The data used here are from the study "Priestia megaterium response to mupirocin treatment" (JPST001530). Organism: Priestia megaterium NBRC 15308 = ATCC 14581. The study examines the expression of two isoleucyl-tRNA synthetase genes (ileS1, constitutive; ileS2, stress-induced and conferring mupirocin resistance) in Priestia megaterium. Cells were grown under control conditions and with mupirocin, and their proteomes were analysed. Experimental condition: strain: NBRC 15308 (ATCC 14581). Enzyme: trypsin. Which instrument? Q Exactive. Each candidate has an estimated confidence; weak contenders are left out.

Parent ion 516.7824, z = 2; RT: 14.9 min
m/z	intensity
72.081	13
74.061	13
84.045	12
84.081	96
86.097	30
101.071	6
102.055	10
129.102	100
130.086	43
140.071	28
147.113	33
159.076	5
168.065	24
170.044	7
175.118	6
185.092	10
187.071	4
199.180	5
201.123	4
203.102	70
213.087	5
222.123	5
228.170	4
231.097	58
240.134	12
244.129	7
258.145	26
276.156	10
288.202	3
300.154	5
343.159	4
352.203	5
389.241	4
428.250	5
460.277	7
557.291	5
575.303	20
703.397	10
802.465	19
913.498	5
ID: TEVKDAIEK
Certainty: confident
Precursor error: +0.3 ppm; Share of listed intensity explained: 84%; Cleavages seen: 7 of 8; Organism: Priestia megaterium; Observed mass: 1031.550 Da
Peak identities:
- y1, 147.113
- y2, 276.156
- y3, 389.241
- y4, 460.277
- y5, 575.303
- y6, 703.397
- y6 2+, 352.203
- y7, 802.465
- b2, 231.097
- y1-H2O, 129.102
- y1-NH3, 130.086
- y2-H2O, 258.145
- y5-H2O, 557.291
- y8-H2O, 913.498
- b2-H2O, 213.087
- a1, 74.061
- a2, 203.102
- internal DA-CO, 159.076
- internal DA, 187.071
- internal VK, 228.170
- internal KD, 244.129
- internal DAI, 300.154
- internal KDAI, 428.250
- Imm-V, 72.081
- Imm-E-H2O, 84.045
- Imm-K-NH3, 84.081
- Imm-L/I, 86.097
- Imm-E, 102.055